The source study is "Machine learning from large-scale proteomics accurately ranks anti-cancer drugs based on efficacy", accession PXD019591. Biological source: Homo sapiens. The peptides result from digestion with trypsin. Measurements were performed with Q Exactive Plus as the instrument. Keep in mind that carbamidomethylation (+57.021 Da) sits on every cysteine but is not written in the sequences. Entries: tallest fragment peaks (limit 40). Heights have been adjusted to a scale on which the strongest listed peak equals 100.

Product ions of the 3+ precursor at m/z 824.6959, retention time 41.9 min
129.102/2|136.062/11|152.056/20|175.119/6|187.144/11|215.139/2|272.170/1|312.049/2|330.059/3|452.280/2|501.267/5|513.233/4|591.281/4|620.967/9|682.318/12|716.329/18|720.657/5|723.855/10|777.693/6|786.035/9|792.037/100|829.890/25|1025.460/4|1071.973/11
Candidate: TLDS(+79.97)DEERPRPAPPDWSHMR, good
PTMs: phosphorylation on S4; Elemental formula: C101H155N32O37PS; Calculated mass: 2471.0689 Da; Precursor error: -1.2 ppm; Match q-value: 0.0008; Source protein: HIRA-interacting protein 3 (HIRIP3, Q9BW71); Position in protein: 527-546; Residues whose order the peaks leave open: T1-L2, D3-R8, P9-A12, P13-D15, W16-M19
Matched peaks: y1 at 175.12; y5 at 716.33; y8 at 1025.46; y8 2+ at 513.23; y12 2+ at 723.86; b2 at 215.14; b10-H3PO4 2+ at 591.28; b15-H3PO4 2+ at 829.89; a2 at 187.14; prec-H3PO4 3+ at 792.04